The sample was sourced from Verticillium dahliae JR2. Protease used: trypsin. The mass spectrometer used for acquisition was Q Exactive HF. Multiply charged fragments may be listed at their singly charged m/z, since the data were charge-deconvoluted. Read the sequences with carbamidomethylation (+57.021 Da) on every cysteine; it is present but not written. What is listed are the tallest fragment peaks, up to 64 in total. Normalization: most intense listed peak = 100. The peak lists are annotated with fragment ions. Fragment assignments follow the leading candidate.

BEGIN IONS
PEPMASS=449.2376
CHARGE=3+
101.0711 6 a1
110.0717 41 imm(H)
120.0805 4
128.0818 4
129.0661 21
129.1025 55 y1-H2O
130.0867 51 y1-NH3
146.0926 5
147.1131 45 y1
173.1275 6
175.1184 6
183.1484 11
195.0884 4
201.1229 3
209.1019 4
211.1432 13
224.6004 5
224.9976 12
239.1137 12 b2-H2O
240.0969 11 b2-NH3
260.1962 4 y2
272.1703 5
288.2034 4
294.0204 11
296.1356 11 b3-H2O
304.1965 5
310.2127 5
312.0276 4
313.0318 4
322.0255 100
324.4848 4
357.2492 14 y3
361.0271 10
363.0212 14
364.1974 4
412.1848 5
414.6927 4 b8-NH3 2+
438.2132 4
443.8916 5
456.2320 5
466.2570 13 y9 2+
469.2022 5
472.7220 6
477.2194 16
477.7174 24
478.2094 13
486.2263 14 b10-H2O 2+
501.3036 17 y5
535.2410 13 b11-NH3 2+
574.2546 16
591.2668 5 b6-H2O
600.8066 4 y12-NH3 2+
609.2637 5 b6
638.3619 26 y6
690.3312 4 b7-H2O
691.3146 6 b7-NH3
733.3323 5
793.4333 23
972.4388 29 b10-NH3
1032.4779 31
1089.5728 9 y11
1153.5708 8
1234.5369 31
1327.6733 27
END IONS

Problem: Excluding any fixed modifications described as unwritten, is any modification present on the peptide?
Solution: No reportable modification.

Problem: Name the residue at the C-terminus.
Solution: K = lysine.

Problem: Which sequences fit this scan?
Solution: QQGTHGVHGSPLK
Certainty: very high

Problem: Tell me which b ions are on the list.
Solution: b6.